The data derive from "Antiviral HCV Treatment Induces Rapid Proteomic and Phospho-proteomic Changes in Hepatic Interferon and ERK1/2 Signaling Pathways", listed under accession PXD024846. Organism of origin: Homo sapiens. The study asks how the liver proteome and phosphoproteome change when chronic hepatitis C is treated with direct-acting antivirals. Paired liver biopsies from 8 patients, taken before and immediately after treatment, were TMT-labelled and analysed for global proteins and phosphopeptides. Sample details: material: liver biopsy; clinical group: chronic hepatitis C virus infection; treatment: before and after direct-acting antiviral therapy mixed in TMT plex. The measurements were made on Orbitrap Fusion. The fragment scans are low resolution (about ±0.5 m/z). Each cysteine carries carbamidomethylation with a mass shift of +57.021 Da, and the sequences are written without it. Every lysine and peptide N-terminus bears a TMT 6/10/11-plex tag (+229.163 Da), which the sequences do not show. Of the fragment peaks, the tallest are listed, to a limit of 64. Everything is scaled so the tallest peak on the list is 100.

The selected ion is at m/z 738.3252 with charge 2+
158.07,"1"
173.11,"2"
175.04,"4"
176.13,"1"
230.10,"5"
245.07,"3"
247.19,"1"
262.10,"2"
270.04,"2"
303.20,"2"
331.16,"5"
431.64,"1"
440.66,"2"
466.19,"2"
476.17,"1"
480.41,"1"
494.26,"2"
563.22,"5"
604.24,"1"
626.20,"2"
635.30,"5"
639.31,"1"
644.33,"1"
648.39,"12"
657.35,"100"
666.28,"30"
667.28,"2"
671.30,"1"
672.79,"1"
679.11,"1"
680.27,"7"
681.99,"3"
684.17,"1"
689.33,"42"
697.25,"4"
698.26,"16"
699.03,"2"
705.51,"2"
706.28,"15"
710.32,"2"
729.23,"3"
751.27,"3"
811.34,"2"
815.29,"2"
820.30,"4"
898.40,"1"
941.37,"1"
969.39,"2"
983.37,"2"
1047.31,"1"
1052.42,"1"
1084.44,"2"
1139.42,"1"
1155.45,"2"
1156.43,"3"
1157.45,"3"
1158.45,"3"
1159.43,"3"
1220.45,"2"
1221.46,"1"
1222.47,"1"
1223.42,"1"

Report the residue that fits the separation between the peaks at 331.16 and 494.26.
Gap 163.10: tyrosine (Y), residue mass 163.06.

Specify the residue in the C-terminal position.
Arginine (R).

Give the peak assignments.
[(175.04, "y1"), (331.16, "b1"), (494.26, "b2"), (245.07, "y2-NH3"), (563.22, "b3-H3PO4"), (710.32, "b4-H3PO4"), (811.34, "b5-H3PO4"), (898.40, "b6-H3PO4"), (969.39, "b7-H3PO4"), (303.20, "a1"), (689.33, "prec-H3PO4++"), (729.23, "prec-H2O++")]

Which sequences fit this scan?
1. TYS[+79.9663]FTSAM[+15.9949]SR (confidence 0.95)

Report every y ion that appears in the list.
y1.

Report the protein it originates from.
Ral GTPase-activating protein subunit alpha-2 (RALGAPA2, Q2PPJ7), residues 484 to 493.

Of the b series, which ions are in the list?
b1 and b2.

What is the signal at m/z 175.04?
The identity of the m/z 175.04 peak is y1: the last residue (R), charge 1+.